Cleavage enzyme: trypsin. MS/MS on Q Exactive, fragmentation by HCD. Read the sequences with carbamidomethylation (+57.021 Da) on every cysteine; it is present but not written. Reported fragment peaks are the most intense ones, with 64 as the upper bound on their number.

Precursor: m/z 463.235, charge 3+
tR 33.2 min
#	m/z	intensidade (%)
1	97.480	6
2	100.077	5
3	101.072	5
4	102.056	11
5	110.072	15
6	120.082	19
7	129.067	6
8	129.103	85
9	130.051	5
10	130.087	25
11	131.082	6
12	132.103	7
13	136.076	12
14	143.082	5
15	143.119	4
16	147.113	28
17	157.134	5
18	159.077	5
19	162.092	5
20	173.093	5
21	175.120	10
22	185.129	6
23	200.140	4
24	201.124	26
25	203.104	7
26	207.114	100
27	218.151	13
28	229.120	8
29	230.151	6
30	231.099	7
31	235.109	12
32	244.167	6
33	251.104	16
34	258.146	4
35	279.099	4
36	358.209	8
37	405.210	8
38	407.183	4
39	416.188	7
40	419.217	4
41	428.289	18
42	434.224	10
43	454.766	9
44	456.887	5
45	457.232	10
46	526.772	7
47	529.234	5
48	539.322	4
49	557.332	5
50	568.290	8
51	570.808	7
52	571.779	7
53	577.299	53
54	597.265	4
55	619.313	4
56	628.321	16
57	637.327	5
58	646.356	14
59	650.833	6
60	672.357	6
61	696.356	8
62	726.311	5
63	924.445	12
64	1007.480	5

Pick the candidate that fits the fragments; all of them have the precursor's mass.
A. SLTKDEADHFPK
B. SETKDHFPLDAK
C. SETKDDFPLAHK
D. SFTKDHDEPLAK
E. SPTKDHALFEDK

It is D, SFTKDHDEPLAK. Matched b and y ions: 4 for A, 3 for B, 2 for C, 13 for D and 2 for E.

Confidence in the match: confident
Labelled peaks: 102.056 -> immonium E; 110.072 -> immonium H; 120.082 -> immonium F; 129.103 -> y1-H2O+; 130.087 -> y1-NH3+; 147.113 -> y1+; 157.134 -> LA-CO internal; 185.129 -> LA internal; 200.140 -> y2-H2O+; 201.124 -> y2-NH3+; 207.114 -> a2+; 218.151 -> y2+; 230.151 -> TK internal; 235.109 -> b2+; 405.210 -> y7++; 407.183 -> b7-H2O++; 416.188 -> b7++; 428.289 -> y4+; 434.224 -> y11+++; 457.232 -> precursor-H2O+++; 526.772 -> y9++; 529.234 -> b9++; 539.322 -> y5-H2O+; 557.332 -> y5+; 568.290 -> y10-H2O++; 577.299 -> y10++; 650.833 -> y11++; 672.357 -> y6+; 924.445 -> y8+